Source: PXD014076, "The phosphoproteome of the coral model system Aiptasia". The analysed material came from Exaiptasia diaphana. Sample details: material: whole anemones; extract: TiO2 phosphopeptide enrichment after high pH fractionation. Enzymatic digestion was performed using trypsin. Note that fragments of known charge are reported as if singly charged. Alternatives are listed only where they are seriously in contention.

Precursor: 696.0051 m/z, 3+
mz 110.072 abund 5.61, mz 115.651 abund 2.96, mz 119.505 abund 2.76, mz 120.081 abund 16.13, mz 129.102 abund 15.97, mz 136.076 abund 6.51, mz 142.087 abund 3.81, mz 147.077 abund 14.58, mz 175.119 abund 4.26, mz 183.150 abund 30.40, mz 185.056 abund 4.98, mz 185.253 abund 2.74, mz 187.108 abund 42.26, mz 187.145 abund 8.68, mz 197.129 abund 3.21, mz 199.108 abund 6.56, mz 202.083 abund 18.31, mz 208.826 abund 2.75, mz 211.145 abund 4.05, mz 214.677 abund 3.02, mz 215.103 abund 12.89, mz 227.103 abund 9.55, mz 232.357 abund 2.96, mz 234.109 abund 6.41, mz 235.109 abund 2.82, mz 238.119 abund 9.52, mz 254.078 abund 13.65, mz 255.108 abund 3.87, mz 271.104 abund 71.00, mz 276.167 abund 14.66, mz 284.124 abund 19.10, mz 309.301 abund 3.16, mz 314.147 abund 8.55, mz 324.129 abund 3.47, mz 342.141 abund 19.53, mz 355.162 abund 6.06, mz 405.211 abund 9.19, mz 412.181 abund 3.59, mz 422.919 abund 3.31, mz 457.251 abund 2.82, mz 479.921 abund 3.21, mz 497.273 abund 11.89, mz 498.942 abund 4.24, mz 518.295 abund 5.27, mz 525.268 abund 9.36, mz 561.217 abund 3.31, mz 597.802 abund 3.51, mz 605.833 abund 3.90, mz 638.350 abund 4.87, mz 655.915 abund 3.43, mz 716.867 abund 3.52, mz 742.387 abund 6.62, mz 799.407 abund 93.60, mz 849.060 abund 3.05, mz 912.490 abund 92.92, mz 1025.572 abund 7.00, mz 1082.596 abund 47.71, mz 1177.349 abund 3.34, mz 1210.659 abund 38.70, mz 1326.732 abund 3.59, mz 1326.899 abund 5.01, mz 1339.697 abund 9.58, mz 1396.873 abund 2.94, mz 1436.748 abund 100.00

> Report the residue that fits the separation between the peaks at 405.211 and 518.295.
Taking the difference yields 113.084, in agreement with leucine or isoleucine (L/I), residue mass 113.084.

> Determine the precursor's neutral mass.
2084.993 Da [(m/z − 1.00728) × 3].

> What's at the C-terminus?
That is arginine (R).

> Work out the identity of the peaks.
y1 +R	175.119
y2 +T	276.167
y3 +E	405.211
y4 +I	518.295
y6 +SH	742.387
y7 +G	799.407
y8 +I	912.490
y9 +I	1025.572
y10 +G	1082.596
y12 +GA	1210.659
y12^2	605.833
y13 +E	1339.697
y14 +P	1436.748
b2 +SN	202.083
b2-17	185.056
b3-98	271.104
b4-98	342.141
internal PL-28	183.150
internal PE-28	199.108
internal PL	211.145
internal PE	227.103
internal PEG	284.124
internal PEGA	355.162
internal PEGAG	412.181
internal PEGAGI	525.268
imm H	110.072

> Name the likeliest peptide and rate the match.
- SNS(ph)APLPEGAGIIGSHIETR, 99%

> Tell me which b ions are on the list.
b2.

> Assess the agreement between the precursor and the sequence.
Theoretical m/z = 696.0037, thus error = +2.0 ppm.

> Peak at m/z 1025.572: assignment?
What appears at m/z 1025.572 is y9, namely the last 9 residues (IIGSHIETR), charge 1+.

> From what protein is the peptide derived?
Centrosome and spindle pole-associated protein 1 C-terminal domain-containing protein (A0A913XYY3), residues 339 to 358.